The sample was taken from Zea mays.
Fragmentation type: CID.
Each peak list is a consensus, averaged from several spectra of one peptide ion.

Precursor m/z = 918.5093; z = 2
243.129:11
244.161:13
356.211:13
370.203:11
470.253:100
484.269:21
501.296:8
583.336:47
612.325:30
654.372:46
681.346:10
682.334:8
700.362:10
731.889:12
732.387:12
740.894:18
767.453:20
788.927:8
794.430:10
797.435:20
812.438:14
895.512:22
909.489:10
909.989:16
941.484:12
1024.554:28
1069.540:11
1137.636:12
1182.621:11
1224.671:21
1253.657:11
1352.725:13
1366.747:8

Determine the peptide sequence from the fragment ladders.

The precursor is at m/z 918.5093, its charge is 2+, and its neutral mass is 1835.004 Da.

Take water plus a proton (19.018) as the start and read the y series from the C-terminus:
y2 244.161: +225.143 = a gap, perhaps K + P
y4 470.253: +226.092 = a gap, perhaps E + P
y5 583.336: +113.083 = L/I
y6 654.372: +71.036 = A
y7 767.453: +113.081 = L/I
y8 895.512: +128.059 = Q
y9 1024.554: +129.042 = E
y10 1137.636: +113.082 = L/I
y11 1224.671: +87.035 = S
y12 1352.725: +128.054 = Q
Between the last y ion and the whole peptide (MH+): 483.29 = an unresolved gap

b series (read from the N-terminus; start 1.007, a proton):
b2 243.129: +242.122 = a gap, perhaps E + L/I, or K + N
b3 356.211: +113.082 = L/I
b4 484.269: +128.058 = Q
b5 612.325: +128.056 = Q
b7 812.438: +200.113 = a gap, perhaps L/I + S, or T + V
b8 941.484: +129.046 = E
b9 1069.540: +128.056 = Q
b10 1182.621: +113.081 = L/I
b11 1253.657: +71.036 = A
b12 1366.747: +113.090 = L/I

The steps fix <gap 242.122>LQQSLEQLAL<gap 226.092><gap 225.143>, where a mass stands for residues that they leave open. Each L may be isoleucine.

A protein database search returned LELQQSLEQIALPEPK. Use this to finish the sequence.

LE weighs 242.127, for the gap of 242.122.
PE weighs 226.095, for the gap of 226.092.
PK weighs 225.148, for the gap of 225.143.
The whole peptide comes to 1835.004 Da, against 1835.004 measured.

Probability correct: 0.99
Labelled peaks: 244.161 y2, 470.253 y4, 583.336 y5, 654.372 y6, 767.453 y7, 895.512 y8, 1024.554 y9, 1137.636 y10, 1224.671 y11, 1352.725 y12, 740.894 y13++, 797.435 y14++, 243.129 b2, 356.211 b3, 484.269 b4, 612.325 b5, 812.438 b7, 941.484 b8, 1069.540 b9, 1182.621 b10, 1253.657 b11, 1366.747 b12, 731.889 y13-H2O++, 732.387 y13-NH3++, 788.927 y14-NH3++, 681.346 b6-H2O, 682.334 b6-NH3, 794.430 b7-H2O, 909.489 parent-H2O++, 909.989 parent-NH3++, 370.203 internal LQQ